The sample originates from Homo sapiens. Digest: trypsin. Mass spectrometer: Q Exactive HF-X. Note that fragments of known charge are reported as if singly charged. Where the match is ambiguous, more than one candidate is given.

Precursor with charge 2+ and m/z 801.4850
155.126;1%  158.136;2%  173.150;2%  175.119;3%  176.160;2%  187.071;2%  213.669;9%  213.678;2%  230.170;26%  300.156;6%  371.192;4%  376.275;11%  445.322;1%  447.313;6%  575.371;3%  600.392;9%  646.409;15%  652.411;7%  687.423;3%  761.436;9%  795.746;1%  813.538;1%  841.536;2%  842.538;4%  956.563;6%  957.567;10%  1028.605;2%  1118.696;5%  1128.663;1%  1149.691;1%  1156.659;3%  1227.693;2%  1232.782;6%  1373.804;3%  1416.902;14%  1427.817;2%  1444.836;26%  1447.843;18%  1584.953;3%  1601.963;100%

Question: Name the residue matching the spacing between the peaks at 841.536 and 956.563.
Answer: A residue mass of 115.027, that of aspartate (D), matches the observed gap of 115.027.

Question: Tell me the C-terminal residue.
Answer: Lysine, symbol K.

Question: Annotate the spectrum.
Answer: 376.275: y1, 447.313: y2, 575.371: y3, 646.409: y4, 761.436: y5, 1118.696: y6, 187.071: b2, 300.156: b3, 371.192: b4, 841.536: b6, 956.563: b7, 813.538: a6, 1601.963: parent, 230.170: tag ion

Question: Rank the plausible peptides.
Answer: GELALK(tmt)DAQAK(tmt) [0.99]

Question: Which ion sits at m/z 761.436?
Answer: That peak, m/z 761.436, is y5: the last 5 residues (DAQAK), charge 1+.